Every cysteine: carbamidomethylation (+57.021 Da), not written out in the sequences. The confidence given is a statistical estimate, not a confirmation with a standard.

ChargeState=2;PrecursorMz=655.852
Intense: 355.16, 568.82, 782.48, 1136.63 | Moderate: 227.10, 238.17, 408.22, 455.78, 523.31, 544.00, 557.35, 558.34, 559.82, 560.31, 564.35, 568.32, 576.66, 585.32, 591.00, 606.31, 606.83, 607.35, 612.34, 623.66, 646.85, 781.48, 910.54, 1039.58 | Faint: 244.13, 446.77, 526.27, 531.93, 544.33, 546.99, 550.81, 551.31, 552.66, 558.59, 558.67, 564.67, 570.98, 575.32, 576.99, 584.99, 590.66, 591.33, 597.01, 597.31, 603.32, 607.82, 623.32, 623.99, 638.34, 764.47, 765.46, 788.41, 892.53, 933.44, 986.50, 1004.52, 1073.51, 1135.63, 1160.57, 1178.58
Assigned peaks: 238.17 [y2]; 523.31 [y5]; 782.48 [y7]; 910.54 [y8]; 455.78 [y8²⁺]; 1039.58 [y9]; 1136.63 [y10]; 568.82 [y10²⁺]; 612.34 [y11²⁺]; 788.41 [b7]; 1160.57 [b11]; 764.47 [y7-H2O]; 765.46 [y7-NH3]; 892.53 [y8-H2O]; 446.77 [y8-H2O²⁺]; 559.82 [y10-H2O²⁺]; 560.31 [y10-NH3²⁺]; 244.13 [a3]; 646.85 [precursor-H2O²⁺]; 227.10 [PE internal]; 355.16 [PEQ internal]
Top candidate: SSPEQPR(+6.02)PSTSK(+4.03) (0.99)
Monoisotopic mass: 1309.6871 Da | Intensity explained: 57% | Bonds covered: 8 of 11 | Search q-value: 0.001 | Source protein: Protein PML (PML, P29590) | Location: 504-515 | Taxon: Homo sapiens | Observed mass: 1309.689 Da | Order not fixed by the main ion series: P6-R7, P8-T10

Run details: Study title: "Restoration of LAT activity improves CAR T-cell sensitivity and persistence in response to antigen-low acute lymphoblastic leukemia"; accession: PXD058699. The sample was prepared from Homo sapiens. Sample details: strain: Jurkat (CD22BBz CAR clone) co-incubated with NALM6; material: cells; time: 15 min co-incubation; extract: phosphopeptides (TiO2 and Fe-NTA enrichment); fraction: high pH fraction 11. Enzymatic digestion was performed using trypsin. Peptides were fragmented with HCD and the spectra were recorded on Q Exactive HF-X.